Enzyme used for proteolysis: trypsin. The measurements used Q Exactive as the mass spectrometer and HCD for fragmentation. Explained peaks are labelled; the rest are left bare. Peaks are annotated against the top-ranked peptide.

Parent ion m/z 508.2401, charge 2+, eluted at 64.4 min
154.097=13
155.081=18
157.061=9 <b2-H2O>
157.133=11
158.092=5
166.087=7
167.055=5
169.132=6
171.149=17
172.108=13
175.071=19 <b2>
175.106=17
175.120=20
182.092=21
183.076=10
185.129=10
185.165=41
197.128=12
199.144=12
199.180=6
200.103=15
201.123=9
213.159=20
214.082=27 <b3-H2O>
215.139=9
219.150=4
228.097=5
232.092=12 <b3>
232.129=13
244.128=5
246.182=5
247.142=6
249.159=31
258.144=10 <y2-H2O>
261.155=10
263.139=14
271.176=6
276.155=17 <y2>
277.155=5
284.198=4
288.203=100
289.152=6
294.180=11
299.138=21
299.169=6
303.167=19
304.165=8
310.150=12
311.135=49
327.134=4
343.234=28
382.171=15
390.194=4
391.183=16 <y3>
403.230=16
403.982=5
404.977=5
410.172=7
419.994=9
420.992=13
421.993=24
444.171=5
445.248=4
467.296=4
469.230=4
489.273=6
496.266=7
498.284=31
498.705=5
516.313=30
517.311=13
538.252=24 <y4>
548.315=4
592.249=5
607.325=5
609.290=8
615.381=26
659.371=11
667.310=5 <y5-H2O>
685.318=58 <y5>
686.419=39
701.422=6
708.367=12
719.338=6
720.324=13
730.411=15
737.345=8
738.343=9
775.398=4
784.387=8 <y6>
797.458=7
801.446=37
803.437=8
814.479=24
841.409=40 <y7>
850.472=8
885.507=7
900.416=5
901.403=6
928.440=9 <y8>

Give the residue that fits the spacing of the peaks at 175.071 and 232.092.
Spacing 57.021 -> glycine (G), residue mass 57.021.

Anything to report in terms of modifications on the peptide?
No modification to report.

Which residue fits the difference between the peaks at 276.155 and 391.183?
For a gap of 115.028, the match is aspartate (D), with residue mass 115.027.

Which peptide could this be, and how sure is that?
1. SSGVFFDEK, probability 0.99
Probably co-isolated: QAQAVLDLR, 2+, precursor 507.29. Ions: y1 175.12, b2 200.10, y2 288.20, y3 403.23, y4 516.31, y5 615.38, y6 686.42, y7 814.48